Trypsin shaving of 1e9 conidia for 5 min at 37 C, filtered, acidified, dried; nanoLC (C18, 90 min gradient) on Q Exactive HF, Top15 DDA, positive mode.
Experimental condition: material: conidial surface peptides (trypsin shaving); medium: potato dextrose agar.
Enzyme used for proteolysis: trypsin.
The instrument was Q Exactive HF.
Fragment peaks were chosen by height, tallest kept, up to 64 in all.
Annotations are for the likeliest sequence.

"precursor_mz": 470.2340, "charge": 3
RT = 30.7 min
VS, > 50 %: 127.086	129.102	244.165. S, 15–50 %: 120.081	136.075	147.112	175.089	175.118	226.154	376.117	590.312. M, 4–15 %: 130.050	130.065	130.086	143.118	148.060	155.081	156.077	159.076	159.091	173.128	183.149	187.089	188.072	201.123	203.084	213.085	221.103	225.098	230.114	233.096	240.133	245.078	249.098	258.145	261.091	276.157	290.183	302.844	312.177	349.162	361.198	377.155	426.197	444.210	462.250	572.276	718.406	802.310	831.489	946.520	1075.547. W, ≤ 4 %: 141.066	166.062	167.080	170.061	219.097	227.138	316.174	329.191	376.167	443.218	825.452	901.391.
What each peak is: 147.112 is y1 +K, 276.157 is y2 +E, 590.312 is y5 +GEK, 718.406 is y6 +K, 831.489 is y7 +L, 946.520 is y8 +D, 1075.547 is y9 +E, 203.084 is b2 +AM, 129.102 is y1-H2O, 130.086 is y1-NH3, 258.145 is y2-H2O, 175.089 is a2
Top candidate: AMMEDLKGEKEK
Reliability: 99%
Modifications: none
Calculated monoisotopic mass: 1407.6738 Da
Precursor mass error: +4.5 ppm
Cleavages seen: 8 of 11
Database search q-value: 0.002
Protein match: Hydrophobic surface binding protein A-domain-containing protein (ALT_0314, A0AAN6BRX2)
Observed mass: 1407.680 Da
Order not fixed by the main ion series: A1-M2, G8-K10